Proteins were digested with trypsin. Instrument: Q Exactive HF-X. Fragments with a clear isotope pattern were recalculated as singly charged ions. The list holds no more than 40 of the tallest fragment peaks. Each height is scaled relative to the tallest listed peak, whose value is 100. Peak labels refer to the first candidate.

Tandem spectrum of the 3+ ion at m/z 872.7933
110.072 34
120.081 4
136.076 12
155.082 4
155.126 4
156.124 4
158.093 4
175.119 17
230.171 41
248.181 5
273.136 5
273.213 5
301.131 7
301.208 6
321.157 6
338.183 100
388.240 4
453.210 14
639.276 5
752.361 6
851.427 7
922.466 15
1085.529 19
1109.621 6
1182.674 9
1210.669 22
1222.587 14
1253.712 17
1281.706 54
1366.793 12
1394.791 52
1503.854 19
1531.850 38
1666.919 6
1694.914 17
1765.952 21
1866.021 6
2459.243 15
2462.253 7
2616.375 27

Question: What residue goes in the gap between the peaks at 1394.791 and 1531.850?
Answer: Spacing 137.059 -> histidine (H), residue mass 137.059.

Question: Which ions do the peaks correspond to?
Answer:
mz,ion
175.12,y1
338.18,y2
453.21,y3
639.28,y5
752.36,y6
851.43,y7
922.47,y8
1085.53,y9
1222.59,y10
301.21,b1
388.24,b2
1109.62,b6
1210.67,b7
1281.71,b8
1394.79,b9
1531.85,b10
1694.91,b11
1765.95,b12
158.09,y1-NH3
321.16,y2-NH3
273.21,a1
1182.67,a7
1253.71,a8
1366.79,a9
1503.85,a10
1666.92,a11
2616.38,p
273.14,internal HY-CO
301.13,internal HY
110.07,immonium H
120.08,immonium F
136.08,immonium Y
230.17,tag ion

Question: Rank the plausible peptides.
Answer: [TMT6plex]-ASFK[TMT6plex]GC[Carbamidomethyl]TALHYAVLADDYR [99%]

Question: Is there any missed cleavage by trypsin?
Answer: The peptide has 1, after K4.

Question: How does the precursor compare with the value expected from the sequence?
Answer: m/z calculated: 872.7930. Resulting error: +0.3 ppm.

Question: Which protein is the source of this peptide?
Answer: Mitochondrial disaggregase (CLPB, Q9H078), residues 262 to 280.

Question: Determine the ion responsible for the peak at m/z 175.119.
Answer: The identity of the m/z 175.119 peak is y1: the last residue (R), charge 1+.